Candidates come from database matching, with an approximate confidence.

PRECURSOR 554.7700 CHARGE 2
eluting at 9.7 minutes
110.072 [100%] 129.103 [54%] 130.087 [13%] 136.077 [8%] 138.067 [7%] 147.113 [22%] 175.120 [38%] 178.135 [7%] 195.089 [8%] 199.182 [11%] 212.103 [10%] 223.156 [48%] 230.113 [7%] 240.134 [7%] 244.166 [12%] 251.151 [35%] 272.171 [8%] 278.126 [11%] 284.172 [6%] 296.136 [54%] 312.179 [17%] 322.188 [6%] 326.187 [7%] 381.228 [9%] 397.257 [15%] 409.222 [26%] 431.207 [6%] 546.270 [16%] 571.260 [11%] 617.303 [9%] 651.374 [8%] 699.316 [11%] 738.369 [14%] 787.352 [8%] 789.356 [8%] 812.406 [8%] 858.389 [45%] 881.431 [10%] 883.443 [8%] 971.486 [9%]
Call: HIASGMEHAR, probability 98%
Modified residues: none; Elemental formula: C45H73N17O14S; Calculated monoisotopic mass: 1107.5244 Da; Mass error: +1.0 ppm; Explained intensity: 45%; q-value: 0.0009
Fragment assignments: 110.072 [Imm-H]; 175.120 [y1+]; 223.156 [a2+]; 251.151 [b2+]; 322.188 [b3+]; 381.228 [a4+]; 409.222 [b4+]; 787.352 [y7+]; 858.389 [y8+]; 971.486 [y9+]

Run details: Protein cleavage by trypsin. Which fragmentation method? HCD.